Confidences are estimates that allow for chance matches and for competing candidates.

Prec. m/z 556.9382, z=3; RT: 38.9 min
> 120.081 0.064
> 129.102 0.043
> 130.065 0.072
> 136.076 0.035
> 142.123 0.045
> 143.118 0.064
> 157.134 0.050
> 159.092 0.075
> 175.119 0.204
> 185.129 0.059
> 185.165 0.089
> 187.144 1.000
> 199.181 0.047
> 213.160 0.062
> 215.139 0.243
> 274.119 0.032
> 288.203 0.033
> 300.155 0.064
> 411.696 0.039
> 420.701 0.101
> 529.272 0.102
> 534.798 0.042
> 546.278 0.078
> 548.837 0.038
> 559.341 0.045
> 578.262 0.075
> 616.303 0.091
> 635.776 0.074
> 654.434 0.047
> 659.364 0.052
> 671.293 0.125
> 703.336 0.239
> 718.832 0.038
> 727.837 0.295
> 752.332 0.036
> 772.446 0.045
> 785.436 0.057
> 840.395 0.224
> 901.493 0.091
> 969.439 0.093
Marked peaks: y1+ +R 175.119; y4+ +PQE 529.272; y5+ +S 616.303; y6+ +S 703.336; y7+ +H 840.395; y7++ 420.701; y8+ +E 969.439; y9++ +W 578.262; y10++ +D 635.776; y11++ +A 671.293; y12++ +L 727.837; b2+ +TI 215.139; y7-H2O++ 411.696; y12-H2O++ 718.832; a2+ 187.144; internal LA-CO 157.134; internal LA 185.129; internal LAD 300.155; immonium W 159.092
Proposed peptide: TILADWEHSSPQER (prob. 0.99)
Elemental formula: C72H109N21O25; Error: +1.4 ppm; Cleavages seen: 10 of 13; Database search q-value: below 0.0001; From protein: Epoxide hydrolase (FRAAL0502, Q0RTC4); Protein positions: 279-292; Observed mass: 1667.793 Da; Order not fixed by the main ion series: T1-I2, P11-E13

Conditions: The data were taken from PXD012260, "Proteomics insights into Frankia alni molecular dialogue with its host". Sample organism: Frankia alni ACN14a. The protease used was trypsin. Mass spectrometer: Q Exactive.